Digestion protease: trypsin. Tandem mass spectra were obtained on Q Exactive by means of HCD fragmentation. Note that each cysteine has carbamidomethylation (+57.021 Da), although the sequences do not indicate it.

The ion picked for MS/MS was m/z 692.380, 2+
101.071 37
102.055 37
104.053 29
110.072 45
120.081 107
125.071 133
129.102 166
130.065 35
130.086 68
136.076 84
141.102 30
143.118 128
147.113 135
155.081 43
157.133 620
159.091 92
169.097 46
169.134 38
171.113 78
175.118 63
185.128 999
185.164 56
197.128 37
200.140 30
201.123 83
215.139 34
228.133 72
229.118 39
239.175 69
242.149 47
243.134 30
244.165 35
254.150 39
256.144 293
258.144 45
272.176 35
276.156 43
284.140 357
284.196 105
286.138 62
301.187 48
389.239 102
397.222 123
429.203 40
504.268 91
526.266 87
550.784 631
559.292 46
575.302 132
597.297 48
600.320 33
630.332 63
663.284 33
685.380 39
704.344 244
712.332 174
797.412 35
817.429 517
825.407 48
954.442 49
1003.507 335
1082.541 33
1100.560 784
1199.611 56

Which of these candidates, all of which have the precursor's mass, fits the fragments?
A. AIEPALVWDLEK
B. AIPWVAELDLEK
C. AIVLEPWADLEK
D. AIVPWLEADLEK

The answer is D. Totals of matched b and y ions: 7 for A, 8 for B, 11 for C and 13 for D.

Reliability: very high, 99%
Explained peaks: 102.055 is imm E, 129.102 is y1-18, 130.086 is y1-17, 147.113 is y1, 157.133 is a2, 159.091 is imm W, 169.134 is int. VP-28, 185.128 is b2, 197.128 is int. VP, 201.123 is int. DL-28, 215.139 is int. LE-28, 229.118 is int. DL, 243.134 is int. LE, 256.144 is int. PW-28, 258.144 is y2-18, 276.156 is y2, 284.140 is int. PW, 284.196 is b3, 389.239 is y3, 397.222 is int. PWL, 504.268 is y4, 526.266 is int. PWLE, 550.784 is y9(2+), 575.302 is y5, 600.320 is y10(2+), 704.344 is y6, 712.332 is int. PWLEAD, 817.429 is y7, 1003.507 is y8, 1082.541 is y9-18, 1100.560 is y9